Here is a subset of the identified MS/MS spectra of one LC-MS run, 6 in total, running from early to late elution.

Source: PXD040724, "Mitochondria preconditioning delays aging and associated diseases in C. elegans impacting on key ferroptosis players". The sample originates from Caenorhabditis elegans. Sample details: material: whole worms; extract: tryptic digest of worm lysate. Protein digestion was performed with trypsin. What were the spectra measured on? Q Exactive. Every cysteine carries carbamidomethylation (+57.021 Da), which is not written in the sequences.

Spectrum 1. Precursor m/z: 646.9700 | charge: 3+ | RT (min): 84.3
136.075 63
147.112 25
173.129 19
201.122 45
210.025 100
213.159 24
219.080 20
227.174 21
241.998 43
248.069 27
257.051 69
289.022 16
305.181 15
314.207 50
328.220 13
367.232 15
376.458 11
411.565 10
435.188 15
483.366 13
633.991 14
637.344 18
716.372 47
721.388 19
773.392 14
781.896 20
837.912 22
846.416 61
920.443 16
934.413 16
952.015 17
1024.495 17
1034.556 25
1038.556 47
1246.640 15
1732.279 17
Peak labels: 147.11 is y1, 721.39 is y6, 1038.56 is y9, 1246.64 is y11, 716.37 is y13++, 781.90 is y14++, 846.42 is y15++, 248.07 is b2, 773.39 is y14-NH3++, 837.91 is y15-NH3++
Top hit: SCEMANAHGFIMQTTLK
Confidence in the match: very likely
Molecular formula: C81H131N23O26S3
Share of listed intensity explained: 30%
Bonds covered: 7 of 16
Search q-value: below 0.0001
Order taken from the database: S1-C2, A5-N6, A7-H8, G9-I11, M12-L16

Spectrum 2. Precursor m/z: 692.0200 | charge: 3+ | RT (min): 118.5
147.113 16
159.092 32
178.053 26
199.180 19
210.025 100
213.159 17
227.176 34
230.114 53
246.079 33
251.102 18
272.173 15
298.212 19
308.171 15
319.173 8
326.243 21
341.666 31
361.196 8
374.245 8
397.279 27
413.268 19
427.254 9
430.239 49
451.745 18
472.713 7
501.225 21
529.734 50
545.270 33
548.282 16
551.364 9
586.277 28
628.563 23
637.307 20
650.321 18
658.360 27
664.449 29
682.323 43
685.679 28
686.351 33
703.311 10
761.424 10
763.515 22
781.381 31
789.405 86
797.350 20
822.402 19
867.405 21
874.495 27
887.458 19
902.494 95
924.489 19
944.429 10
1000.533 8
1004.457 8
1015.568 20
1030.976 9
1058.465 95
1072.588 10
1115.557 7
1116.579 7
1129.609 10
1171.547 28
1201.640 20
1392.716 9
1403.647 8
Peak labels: 361.20 is y2, 637.31 is y4, 887.46 is y6, 1000.53 is y7, 1115.56 is y8, 1403.65 is y11, 781.38 is y13++, 230.11 is b2, 822.40 is y14-NH3++, 686.35 is p-NH3+++, 159.09 is immonium W
Top hit: TQIAVSASSNDIHIFEWR
Confidence in the match: very likely
Molecular formula: C92H140N26O29
Share of listed intensity explained: 15%
Bonds covered: 8 of 17
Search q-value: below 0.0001
Order taken from the database: T1-Q2, I3-V5, S6-A7, S8-N10, H13-I14, F15-E16, W17-R18
Probably mixed in: RPFGISMLIGGFDHDGTPR, charge 3, m/z 691.68; its peaks: 272.17 is y2, 430.24 is y4, 545.27 is y5, 658.36 is b6, 682.32 is y6, 789.41 is b7, 797.35 is y7, 902.49 is b8, 1015.57 is b9, 1058.47 is y10, 1072.59 is b10, 1129.61 is b11, 1171.55 is y11

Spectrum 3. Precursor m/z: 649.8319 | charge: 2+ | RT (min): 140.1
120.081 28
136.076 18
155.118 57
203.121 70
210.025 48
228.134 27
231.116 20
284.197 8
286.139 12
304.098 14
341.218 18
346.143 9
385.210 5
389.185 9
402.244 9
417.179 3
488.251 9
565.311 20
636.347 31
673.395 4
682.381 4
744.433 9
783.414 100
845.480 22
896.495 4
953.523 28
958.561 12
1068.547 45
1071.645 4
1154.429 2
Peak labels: 402.24 is y3, 565.31 is y4, 636.35 is y5, 783.41 is y6, 896.50 is y7, 953.52 is y8, 1068.55 is y9, 231.12 is b2, 346.14 is b3, 203.12 is a2, 228.13 is internal LN, 286.14 is internal DGI, 304.10 is internal MDG, 417.18 is internal MDGI, 120.08 is immonium F, 136.08 is immonium Y
Top hit: VMDGIFAYLNR
Confidence in the match: near certain
Molecular formula: C59H91N15O16S
Share of listed intensity explained: 67%
Bonds covered: 7 of 10
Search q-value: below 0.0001
Order taken from the database: V1-M2, L9-R11

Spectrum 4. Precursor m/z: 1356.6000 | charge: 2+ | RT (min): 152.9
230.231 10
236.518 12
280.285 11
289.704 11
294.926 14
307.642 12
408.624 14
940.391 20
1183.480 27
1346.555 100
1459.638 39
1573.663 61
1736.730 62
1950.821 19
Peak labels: 940.39 is y7, 1183.48 is y9, 1346.56 is y10, 1459.64 is y11, 1573.66 is y12, 1736.73 is y13, 1950.82 is y15
Top hit: FWNSLNDVYNIYQDCYQQADR
Confidence in the match: very likely
Molecular formula: C120H166N32O39S
Share of listed intensity explained: 80%
Bonds covered: 7 of 20
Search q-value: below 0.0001
Order taken from the database: F1-N6, D7-V8, Q13-D14, C15-R21

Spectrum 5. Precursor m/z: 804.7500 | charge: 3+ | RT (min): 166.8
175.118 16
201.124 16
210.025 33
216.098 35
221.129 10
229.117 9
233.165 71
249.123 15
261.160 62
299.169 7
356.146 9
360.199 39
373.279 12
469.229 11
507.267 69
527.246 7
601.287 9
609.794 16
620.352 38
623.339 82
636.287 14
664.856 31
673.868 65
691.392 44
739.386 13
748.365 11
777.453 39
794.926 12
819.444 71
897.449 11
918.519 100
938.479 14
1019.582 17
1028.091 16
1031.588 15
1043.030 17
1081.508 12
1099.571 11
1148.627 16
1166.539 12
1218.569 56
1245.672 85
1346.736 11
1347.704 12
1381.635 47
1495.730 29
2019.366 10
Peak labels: 175.12 is y1, 360.20 is y3, 507.27 is y4, 620.35 is y5, 691.39 is y6, 819.44 is y7, 918.52 is y8, 1031.59 is y9, 216.10 is b2, 1218.57 is b11, 609.79 is b11++, 1381.64 is b12, 601.29 is b11-NH3++, 233.17 is internal LF-CO, 261.16 is internal LF, 299.17 is internal QIG
Top hit: SQIGERPSAYEYIVQALFGQR
Confidence in the match: near certain
Molecular formula: C108H166N30O33
Share of listed intensity explained: 51%
Bonds covered: 10 of 20
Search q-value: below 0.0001
Order taken from the database: S1-Q2, I3-E11, G19-Q20

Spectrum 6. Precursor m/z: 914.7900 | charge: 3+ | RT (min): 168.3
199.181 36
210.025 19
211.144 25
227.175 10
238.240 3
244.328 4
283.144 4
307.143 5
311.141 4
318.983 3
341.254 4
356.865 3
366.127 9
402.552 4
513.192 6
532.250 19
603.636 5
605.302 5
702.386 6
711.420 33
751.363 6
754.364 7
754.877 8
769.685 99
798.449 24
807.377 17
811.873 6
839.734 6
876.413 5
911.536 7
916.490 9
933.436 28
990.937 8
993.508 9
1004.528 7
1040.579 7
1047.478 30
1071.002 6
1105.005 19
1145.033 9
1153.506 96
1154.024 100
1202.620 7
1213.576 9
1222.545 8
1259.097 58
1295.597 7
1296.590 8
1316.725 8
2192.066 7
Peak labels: 702.39 is y5, 754.36 is y12++, 811.87 is y13++, 876.41 is y14++, 933.44 is y15++, 990.94 is y16++, 1047.48 is y17++, 1105.01 is y18++, 1153.51 is y19++, 227.18 is b2, 1145.03 is y19-NH3++, 199.18 is a2
Top hit: IIPLPDLDNEDDLEAVYDEIRER
Confidence in the match: very likely
Molecular formula: C119H188N30O44
Share of listed intensity explained: 31%
Bonds covered: 10 of 22
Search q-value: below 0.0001
Order taken from the database: P3-L4, D12-D18, E19-R23